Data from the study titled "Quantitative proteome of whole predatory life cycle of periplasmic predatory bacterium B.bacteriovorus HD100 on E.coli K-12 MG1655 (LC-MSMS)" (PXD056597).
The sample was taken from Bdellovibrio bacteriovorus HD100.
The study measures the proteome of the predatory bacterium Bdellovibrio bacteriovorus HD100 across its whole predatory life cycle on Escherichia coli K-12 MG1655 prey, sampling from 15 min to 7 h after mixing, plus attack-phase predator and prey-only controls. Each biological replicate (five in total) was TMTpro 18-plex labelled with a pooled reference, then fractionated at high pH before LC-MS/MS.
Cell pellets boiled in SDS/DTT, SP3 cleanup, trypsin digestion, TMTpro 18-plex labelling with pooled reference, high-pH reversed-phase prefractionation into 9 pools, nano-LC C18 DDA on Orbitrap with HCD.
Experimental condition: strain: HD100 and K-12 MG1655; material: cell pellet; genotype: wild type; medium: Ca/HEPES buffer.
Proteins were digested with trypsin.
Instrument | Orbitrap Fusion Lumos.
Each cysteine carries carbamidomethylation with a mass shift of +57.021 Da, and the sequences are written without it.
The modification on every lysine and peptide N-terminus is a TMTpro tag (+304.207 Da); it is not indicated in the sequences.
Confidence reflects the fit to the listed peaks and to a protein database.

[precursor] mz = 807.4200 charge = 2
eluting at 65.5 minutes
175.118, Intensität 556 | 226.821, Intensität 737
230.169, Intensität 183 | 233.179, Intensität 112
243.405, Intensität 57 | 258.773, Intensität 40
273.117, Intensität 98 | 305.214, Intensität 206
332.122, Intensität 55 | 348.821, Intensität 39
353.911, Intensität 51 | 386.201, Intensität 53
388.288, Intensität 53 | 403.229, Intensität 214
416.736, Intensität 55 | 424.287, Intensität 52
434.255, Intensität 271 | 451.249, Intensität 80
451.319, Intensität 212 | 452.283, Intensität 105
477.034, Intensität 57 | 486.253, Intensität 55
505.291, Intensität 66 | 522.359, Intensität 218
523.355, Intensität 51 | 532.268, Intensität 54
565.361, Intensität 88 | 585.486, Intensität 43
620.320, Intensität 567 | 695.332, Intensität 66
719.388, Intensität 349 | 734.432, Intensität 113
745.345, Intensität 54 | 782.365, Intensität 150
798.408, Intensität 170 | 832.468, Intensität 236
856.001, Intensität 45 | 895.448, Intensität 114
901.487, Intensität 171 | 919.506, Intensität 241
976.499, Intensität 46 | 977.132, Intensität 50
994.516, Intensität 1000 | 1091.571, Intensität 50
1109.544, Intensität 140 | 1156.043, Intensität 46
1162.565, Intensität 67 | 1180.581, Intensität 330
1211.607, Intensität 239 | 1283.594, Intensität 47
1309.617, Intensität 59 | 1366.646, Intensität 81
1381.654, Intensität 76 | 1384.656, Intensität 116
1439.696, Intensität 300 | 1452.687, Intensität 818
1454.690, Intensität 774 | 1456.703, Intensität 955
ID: EADVLSYEIDR
Reliability: confident
Modifications: only the fixed ones
Formula: C64[13C]7H113N15[15N]2O25
Error: -0.9 ppm
Matched intensity: 48%
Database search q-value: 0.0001
Protein: DUF3108 domain-containing protein (Bd2103, Q6MLB1)
Position in protein: 89-99
Taxon: Bdellovibrio bacteriovorus
Observed mass: 1612.825 Da
Order taken from the database: I9-D10
Assignments:
- y1, 175.118
- y2-NH3, 273.117
- whole tag, 305.214
- y3-NH3, 386.201
- y3, 403.229
- b1, 434.255
- b2, 505.291
- y4, 532.268
- b3, 620.320
- y5, 695.332
- b4, 719.388
- y6, 782.365
- precursor-H2O++, 798.408
- b5, 832.468
- y7, 895.448
- b6-H2O, 901.487
- b6, 919.506
- y8-H2O, 976.499
- y8, 994.516
- y9, 1109.544
- y10-H2O, 1162.565
- y10, 1180.581
- b8, 1211.607